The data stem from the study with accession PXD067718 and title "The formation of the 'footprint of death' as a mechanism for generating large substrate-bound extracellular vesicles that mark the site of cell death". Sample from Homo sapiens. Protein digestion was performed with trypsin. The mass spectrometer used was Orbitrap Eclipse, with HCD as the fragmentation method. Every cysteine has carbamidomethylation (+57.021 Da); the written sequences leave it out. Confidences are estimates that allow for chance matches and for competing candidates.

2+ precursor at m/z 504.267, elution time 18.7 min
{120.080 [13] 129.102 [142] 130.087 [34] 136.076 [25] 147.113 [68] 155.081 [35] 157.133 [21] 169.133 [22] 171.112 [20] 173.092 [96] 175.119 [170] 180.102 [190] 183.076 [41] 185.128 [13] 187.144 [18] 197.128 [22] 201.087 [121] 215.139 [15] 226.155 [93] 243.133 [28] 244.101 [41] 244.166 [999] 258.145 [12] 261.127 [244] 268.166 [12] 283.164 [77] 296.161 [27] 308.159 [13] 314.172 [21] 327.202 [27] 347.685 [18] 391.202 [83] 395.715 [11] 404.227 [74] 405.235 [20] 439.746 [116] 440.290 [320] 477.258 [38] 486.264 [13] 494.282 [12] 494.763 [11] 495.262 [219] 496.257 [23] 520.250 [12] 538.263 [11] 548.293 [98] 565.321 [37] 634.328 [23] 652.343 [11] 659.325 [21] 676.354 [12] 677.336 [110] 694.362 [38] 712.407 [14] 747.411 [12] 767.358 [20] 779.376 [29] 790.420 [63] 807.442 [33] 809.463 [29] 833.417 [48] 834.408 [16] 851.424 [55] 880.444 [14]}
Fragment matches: 175.119 [y1 +R] | 494.282 [y3 +YR] | 565.321 [y4 +A] | 283.164 [y4²⁺] | 694.362 [y5 +E] | 347.685 [y5²⁺] | 807.442 [y6 +L] | 404.227 [y6²⁺] | 439.746 [y7²⁺ +A] | 201.087 [b2 +EA] | 314.172 [b3 +L] | 833.417 [b7] | 477.258 [y3-NH3] | 548.293 [y4-NH3] | 676.354 [y5-H2O] | 677.336 [y5-NH3] | 790.420 [y6-NH3] | 395.715 [y6-NH3²⁺] | 183.076 [b2-H2O] | 296.161 [b3-H2O] | 173.092 [a2] | 495.262 [prec-H2O²⁺] | 520.250 [internal EAYR] | 136.076 [Imm-Y]
Proposed peptides: {"EALEAYRR": 0.99}
Mods: none
Monoisotopic mass: 1006.5196 Da
Intensity explained: 35%
Source protein: DNA polymerase epsilon subunit 3 (POLE3, Q9NRF9)
Residues: 87-94